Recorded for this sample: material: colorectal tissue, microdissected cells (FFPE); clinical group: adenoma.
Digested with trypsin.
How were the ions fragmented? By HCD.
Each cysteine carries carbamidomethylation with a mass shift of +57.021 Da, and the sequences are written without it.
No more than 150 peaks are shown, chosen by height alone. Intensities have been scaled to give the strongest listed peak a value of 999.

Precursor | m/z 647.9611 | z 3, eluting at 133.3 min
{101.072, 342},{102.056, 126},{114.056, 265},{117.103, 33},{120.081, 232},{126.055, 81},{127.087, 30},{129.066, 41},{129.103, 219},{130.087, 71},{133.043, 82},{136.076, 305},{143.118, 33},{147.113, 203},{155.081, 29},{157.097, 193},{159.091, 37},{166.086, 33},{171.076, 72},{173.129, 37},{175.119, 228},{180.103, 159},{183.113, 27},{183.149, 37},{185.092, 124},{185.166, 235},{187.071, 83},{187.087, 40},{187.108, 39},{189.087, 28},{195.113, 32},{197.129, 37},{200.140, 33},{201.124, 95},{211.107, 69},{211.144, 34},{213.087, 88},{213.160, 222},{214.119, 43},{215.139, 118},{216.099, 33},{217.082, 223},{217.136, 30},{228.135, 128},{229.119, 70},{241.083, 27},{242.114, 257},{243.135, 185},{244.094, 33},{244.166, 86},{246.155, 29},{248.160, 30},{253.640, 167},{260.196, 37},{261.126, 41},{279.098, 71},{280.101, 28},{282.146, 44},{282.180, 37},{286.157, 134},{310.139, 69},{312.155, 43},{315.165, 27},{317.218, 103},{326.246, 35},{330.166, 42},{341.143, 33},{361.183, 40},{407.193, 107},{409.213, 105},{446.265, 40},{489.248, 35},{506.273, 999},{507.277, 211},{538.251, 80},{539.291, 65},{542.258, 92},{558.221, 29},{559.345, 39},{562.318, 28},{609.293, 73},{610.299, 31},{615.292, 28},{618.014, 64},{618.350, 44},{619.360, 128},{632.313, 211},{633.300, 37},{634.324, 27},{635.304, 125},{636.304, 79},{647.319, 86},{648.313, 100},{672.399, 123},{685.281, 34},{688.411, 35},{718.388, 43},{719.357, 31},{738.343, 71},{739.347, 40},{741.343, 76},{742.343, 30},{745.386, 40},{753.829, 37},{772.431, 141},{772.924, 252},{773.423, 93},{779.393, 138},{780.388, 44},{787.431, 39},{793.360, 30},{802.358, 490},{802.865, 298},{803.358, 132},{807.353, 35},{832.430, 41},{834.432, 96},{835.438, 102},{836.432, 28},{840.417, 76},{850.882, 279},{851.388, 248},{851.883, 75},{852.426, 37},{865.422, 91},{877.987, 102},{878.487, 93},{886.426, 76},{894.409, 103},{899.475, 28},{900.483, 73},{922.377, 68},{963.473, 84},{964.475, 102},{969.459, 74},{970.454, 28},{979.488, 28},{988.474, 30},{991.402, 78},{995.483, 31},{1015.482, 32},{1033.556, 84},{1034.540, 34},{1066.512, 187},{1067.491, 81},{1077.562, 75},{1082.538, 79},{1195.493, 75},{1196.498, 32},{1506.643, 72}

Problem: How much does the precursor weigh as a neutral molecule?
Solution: That works out to 1940.861 Da: (m/z − 1.00728) × 3.

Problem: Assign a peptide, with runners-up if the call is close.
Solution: [+42.0106]-AQPPPDVEGDDCLPAYR, probability 99%

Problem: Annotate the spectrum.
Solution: Imm-Q at 101.07, Imm-E at 102.06, b1+ at 114.06, Imm-C(cam) at 133.04, Imm-Y at 136.08, y1+ at 175.12, a2+ at 214.12, b2+ at 242.11, y4++ at 253.64, int. LPA at 282.18, int. PPD at 310.14, int. PDV at 312.16, int. PPPD at 407.19, y3+ at 409.21, y4-NH3+ at 489.25, y4+ at 506.27, y4+ 13C at 507.28, int. PPDVE at 538.25, y5+ at 619.36, int. PPPDVE at 635.30, int. PPPDVE 13C at 636.30, y13++ at 753.83, y6+ at 779.39, y14-H2O++ at 793.36, y14++ at 802.36, y14++ 13C at 802.87, y15++ at 850.88, y15++ 13C at 851.39, y15++ 13C2 at 851.88, y7+ at 894.41, y10+ at 1195.49, y10+ 13C at 1196.50, y13+ at 1506.64

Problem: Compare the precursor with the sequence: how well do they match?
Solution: The calculated m/z equals 647.9598; accordingly, the error equals +2.1 ppm.

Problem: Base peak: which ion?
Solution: What appears at m/z 506.273 is y4+, namely the last 4 residues (PAYR), charge 1+.

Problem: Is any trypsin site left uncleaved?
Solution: None.